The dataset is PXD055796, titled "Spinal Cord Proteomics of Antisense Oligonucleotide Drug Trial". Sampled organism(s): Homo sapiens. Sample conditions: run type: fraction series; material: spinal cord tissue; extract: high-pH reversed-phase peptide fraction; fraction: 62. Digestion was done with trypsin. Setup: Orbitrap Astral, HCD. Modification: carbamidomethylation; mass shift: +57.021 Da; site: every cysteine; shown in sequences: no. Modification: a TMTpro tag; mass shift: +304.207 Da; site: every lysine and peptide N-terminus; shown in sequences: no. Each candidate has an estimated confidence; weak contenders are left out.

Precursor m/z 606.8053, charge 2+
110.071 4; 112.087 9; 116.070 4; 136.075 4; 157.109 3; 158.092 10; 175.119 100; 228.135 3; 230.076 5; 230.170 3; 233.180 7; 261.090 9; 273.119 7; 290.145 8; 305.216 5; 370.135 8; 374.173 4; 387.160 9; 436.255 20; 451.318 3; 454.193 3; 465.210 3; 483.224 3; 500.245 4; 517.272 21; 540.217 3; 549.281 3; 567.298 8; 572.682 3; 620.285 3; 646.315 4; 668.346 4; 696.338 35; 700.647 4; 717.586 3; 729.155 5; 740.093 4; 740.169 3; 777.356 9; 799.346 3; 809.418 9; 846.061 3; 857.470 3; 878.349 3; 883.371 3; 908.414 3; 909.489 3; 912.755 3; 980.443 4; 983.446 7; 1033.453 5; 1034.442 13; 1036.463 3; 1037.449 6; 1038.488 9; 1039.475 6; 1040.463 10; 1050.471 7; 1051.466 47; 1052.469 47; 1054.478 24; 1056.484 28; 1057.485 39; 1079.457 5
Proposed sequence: MMELNDR (99%)
Calculated monoisotopic mass: 1211.5963 Da | Protein: Glial fibrillary acidic protein (GFAP, P14136) | Organism: Homo sapiens | Residues whose order the peaks leave open: none
Peaks accounted for: 112.087 is imm(R-NH3), 157.109 is y1-H2O+, 158.092 is y1-NH3+, 175.119 is y1+, 228.135 is int LN, 230.076 is int ND, 261.090 is int ME, 273.119 is y2-NH3+, 290.145 is y2+, 305.216 is cleaved tag, 374.173 is int MEL, 387.160 is y3-NH3+, 436.255 is b1+, 500.245 is y4-NH3+, 517.272 is y4+, 549.281 is b2-H2O+, 567.298 is b2+, 646.315 is y5+, 668.346 is a3+, 696.338 is b3+, 777.356 is y6+, 809.418 is b4+, 1038.488 is b6+